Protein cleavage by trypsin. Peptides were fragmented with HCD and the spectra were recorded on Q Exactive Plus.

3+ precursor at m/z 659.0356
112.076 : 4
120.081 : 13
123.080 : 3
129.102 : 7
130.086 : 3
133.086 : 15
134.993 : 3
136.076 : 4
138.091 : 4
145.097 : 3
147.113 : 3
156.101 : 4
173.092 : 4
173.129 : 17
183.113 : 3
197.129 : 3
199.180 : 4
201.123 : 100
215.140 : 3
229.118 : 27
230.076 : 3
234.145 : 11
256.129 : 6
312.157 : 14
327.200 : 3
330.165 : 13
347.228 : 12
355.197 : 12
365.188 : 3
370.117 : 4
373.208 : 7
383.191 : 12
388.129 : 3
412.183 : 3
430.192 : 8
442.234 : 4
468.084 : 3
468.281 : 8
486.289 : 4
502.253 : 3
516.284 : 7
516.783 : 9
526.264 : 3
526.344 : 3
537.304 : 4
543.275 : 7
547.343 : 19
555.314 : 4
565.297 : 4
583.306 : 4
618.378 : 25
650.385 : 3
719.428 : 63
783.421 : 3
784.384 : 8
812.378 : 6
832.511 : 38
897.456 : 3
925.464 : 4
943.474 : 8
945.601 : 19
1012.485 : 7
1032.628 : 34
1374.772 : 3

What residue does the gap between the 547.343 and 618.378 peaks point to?
A gap of 71.035 fits alanine (A), residue mass 71.037.

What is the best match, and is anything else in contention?
DITATVDNISLITASILSK (99%)

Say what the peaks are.
- y1-H2O+, 129.102
- y1-NH3+, 130.086
- internal-TA-CO, 145.097
- y1+, 147.113
- internal-TA, 173.092
- internal-IT-H2O, 197.129
- a2+, 201.123
- internal-IT, 215.140
- b2+, 229.118
- internal-DN, 230.076
- y2+, 234.145
- b3-H2O+, 312.157
- b3+, 330.165
- y3+, 347.228
- internal-TATV, 373.208
- b4-H2O+, 383.191
- internal-TVDN, 430.192
- b5+, 502.253
- y5+, 547.343
- b6-H2O+, 583.306
- y6+, 618.378
- y7+, 719.428
- b8-H2O+, 812.378
- y8+, 832.511
- b9-H2O+, 925.464
- b9+, 943.474
- y9+, 945.601
- b10-H2O+, 1012.485
- y10+, 1032.628
- y13+, 1374.772

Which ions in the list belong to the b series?
b2, b3, b5 and b9.

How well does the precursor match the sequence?
The calculated m/z equals 659.0368; accordingly, the error equals -1.8 ppm.

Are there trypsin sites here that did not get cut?
No site was missed.

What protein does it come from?
Thymidine phosphorylase (deoA, Q9KPL8), residues 178 to 196.